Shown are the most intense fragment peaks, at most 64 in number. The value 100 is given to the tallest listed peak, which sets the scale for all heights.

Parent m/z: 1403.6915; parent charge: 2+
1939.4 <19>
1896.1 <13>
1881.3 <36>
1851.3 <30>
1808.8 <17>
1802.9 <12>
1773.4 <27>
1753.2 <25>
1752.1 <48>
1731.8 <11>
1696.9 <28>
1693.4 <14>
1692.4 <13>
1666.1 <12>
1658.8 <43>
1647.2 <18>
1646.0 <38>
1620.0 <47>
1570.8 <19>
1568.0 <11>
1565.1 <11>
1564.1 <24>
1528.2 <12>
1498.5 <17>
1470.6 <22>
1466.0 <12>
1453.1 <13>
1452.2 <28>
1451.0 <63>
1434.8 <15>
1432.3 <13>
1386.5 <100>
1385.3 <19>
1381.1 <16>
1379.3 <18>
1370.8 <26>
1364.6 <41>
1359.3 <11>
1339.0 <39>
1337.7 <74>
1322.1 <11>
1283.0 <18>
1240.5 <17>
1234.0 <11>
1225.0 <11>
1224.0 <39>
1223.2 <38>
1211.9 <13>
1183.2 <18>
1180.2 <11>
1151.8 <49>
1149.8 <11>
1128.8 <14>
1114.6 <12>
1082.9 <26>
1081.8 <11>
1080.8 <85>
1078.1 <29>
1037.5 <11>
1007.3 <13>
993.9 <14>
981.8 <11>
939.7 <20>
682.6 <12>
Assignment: QLEDVLGNSVSTLLDAASSDTW[Dioxidation]PSLR - 35%
Neutral mass: 2805.368 Da
Matched peaks:
1939.4 <19> <n/a>
1896.1 <13> <n/a>
1881.3 <36> <n/a>
1851.3 <30> <y17>
1808.8 <17> <n/a>
1802.9 <12> <n/a>
1773.4 <27> <n/a>
1753.2 <25> <y16 isotope>
1752.1 <48> <y16>
1731.8 <11> <n/a>
1696.9 <28> <n/a>
1693.4 <14> <n/a>
1692.4 <13> <n/a>
1666.1 <12> <n/a>
1658.8 <43> <n/a>
1647.2 <18> <n/a>
1646.0 <38> <n/a>
1620.0 <47> <n/a>
1570.8 <19> <n/a>
1568.0 <11> <b15-NH3>
1565.1 <11> <y14 isotope>
1564.1 <24> <y14>
1528.2 <12> <n/a>
1498.5 <17> <n/a>
1470.6 <22> <n/a>
1466.0 <12> <n/a>
1453.1 <13> <n/a>
1452.2 <28> <n/a>
1451.0 <63> <y13>
1434.8 <15> <n/a>
1432.3 <13> <n/a>
1386.5 <100> <n/a>
1385.3 <19> <n/a>
1381.1 <16> <n/a>
1379.3 <18> <n/a>
1370.8 <26> <n/a>
1364.6 <41> <n/a>
1359.3 <11> <n/a>
1339.0 <39> <b13-H2O>
1337.7 <74> <y12>
1322.1 <11> <n/a>
1283.0 <18> <n/a>
1240.5 <17> <n/a>
1234.0 <11> <n/a>
1225.0 <11> <n/a>
1224.0 <39> <n/a>
1223.2 <38> <n/a>
1211.9 <13> <n/a>
1183.2 <18> <n/a>
1180.2 <11> <n/a>
1151.8 <49> <y10>
1149.8 <11> <n/a>
1128.8 <14> <n/a>
1114.6 <12> <n/a>
1082.9 <26> <n/a>
1081.8 <11> <y9 isotope>
1080.8 <85> <y9>
1078.1 <29> <n/a>
1037.5 <11> <n/a>
1007.3 <13> <n/a>
993.9 <14> <y8>
981.8 <11> <n/a>
939.7 <20> <b9-NH3>
682.6 <12> <n/a>

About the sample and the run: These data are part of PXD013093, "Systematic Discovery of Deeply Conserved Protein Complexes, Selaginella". In terms of species, the sample is from Selaginella moellendorffii. Sample conditions: run type: fraction series; material: green tissue; extract: native protein extract, size exclusion chromatography; fraction: SEC fraction 04. The digest was prepared with trypsin. The instrument used was Orbitrap Fusion Lumos. Fragment masses are of low resolution, good to about 0.5 m/z.